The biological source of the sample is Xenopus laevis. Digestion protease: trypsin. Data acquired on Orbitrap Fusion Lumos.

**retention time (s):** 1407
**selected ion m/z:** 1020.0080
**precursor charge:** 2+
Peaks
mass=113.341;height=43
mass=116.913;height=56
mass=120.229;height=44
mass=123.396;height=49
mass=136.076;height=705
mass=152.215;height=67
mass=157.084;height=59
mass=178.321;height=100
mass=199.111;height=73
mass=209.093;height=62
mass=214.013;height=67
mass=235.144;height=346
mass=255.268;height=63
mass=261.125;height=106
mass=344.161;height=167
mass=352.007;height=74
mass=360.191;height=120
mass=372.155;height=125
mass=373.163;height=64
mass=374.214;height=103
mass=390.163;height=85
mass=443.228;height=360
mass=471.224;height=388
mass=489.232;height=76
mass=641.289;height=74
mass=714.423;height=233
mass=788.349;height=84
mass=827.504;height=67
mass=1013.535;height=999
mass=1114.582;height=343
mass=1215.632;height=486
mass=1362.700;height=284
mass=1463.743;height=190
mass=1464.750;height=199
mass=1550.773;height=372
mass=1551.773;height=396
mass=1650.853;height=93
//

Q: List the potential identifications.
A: EPYVSTFTTPSDNLLAQR (confident)

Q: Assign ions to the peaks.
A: 136.076 [immonium Y]; 199.111 [a2]; 209.093 [b2-H2O]; 261.125 [int(PY)]; 360.191 [int(PYV)]; 372.155 [b3-H2O]; 374.214 [y3]; 390.163 [b3]; 471.224 [b4-H2O]; 489.232 [b4]; 714.423 [y6]; 1013.535 [y9]; 1114.582 [y10]; 1215.632 [y11]; 1362.700 [y12]; 1463.743 [y13]; 1464.750 [y13 M+1]; 1550.773 [y14]; 1551.773 [y14 M+1]

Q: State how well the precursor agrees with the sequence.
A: From the calculated m/z, 1020.0076, an error of +0.3 ppm follows.

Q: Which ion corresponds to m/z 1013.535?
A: The ion y9 gives the peak at m/z 1013.535; it corresponds to the last 9 residues (PSDNLLAQR), charge 1+.